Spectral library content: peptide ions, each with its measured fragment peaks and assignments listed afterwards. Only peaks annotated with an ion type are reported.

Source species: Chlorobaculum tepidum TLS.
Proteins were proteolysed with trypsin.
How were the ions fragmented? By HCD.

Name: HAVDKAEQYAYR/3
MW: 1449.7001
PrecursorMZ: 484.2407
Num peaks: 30
181.108 32 a2
209.103 71 b2
244.129 17 int. DK
267.145 12 b5-H2O++
290.162 16 b3-H2O
302.664 29 b6-H2O++
308.172 17 b3
311.669 13 b6++
321.156 12 y2-NH3
338.183 21 y2
376.192 9 b7++
392.193 7 y3-NH3
409.220 49 y3
414.235 8 int. AVDK
423.199 39 b4
440.224 16 b8++
478.567 11 prec-NH3+++
514.761 15 y8++
551.294 11 b5
572.282 100 y4
621.810 11 y10++
657.328 22 y11++
683.315 26 y5-NH3
700.342 62 y5
811.373 12 y6-H2O
829.384 58 y6
883.402 9 y7-NH3
900.421 62 y7
1028.514 8 y8
1143.541 14 y9
Chance of being right: 0.99